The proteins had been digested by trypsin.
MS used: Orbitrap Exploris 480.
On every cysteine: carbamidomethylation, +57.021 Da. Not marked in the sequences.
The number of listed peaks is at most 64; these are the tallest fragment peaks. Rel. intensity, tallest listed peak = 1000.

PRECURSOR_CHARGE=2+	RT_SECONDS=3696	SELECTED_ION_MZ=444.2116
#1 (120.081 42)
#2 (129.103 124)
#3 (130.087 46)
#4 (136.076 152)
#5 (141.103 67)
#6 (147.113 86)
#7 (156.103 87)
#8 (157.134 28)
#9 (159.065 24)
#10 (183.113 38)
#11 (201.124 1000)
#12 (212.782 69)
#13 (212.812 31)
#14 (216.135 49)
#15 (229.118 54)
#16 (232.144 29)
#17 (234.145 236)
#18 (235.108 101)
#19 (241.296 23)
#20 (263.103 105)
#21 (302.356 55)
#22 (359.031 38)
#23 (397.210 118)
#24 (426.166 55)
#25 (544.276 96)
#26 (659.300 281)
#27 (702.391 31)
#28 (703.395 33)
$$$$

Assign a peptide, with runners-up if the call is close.
DIDFYSK (0.99)

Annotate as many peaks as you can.
201.124 [a2]; 659.300 [y5]; 234.145 [y2]; 136.076 [imm. Y]; 129.103 [y1-H2O]; 397.210 [y3]; 263.103 [int. DF]; 235.108 [int. DF-CO]; 544.276 [y4]; 147.113 [y1]; 426.166 [int. DFY]; 229.118 [b2]; 216.135 [y2-H2O]; 130.087 [y1-NH3]; 120.081 [imm. F]

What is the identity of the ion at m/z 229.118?
The ion observed at m/z 229.118 is b2. It represents the first 2 residues (DI), charge 1+.

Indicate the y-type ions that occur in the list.
y1, y2, y3, y4 and y5.

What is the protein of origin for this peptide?
Large ribosomal subunit protein uL15m (MRPL10, P36520), residues 247 to 253.

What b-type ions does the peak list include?
b2.